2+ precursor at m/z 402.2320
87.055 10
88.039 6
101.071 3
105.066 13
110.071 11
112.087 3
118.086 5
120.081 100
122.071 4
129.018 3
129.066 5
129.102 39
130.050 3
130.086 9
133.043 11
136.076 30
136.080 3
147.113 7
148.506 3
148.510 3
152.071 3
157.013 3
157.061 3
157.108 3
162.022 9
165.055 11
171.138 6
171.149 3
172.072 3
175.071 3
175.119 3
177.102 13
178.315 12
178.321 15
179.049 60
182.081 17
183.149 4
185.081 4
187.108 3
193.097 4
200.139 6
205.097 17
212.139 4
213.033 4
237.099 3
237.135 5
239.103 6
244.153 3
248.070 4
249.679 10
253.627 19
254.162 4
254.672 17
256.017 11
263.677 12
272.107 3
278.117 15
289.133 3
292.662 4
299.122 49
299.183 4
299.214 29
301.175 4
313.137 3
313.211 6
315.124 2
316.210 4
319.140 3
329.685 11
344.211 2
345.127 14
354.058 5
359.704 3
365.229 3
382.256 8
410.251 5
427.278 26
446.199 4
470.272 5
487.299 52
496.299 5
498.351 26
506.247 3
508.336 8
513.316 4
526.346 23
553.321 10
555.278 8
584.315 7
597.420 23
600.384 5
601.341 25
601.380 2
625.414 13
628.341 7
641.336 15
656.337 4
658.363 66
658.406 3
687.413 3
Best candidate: RAAKVVC(cam)
Estimated confidence: 90%
Precursor mass error: +1.4 ppm | Matched intensity: 23% | Bonds covered: 4 of 6 | Species: Homo sapiens | Observed mass: 802.449 Da | Peptide ends: one end was not made by the enzyme
Peak labels:
112.09	imm R-NH3
133.04	imm C(cam)
179.05	y1
254.67	b5-H2O 2+
263.68	b5 2+
278.12	y2
299.18	b3
313.21	b6 2+
410.25	b4-NH3
427.28	b4
498.35	a5
508.34	b5-H2O
526.35	b5
597.42	a6
625.41	b6

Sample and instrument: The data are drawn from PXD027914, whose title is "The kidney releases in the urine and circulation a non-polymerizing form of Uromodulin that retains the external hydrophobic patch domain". The material is from Homo sapiens. Cleaved with chymotrypsin. Ion dissociation was performed by HCD.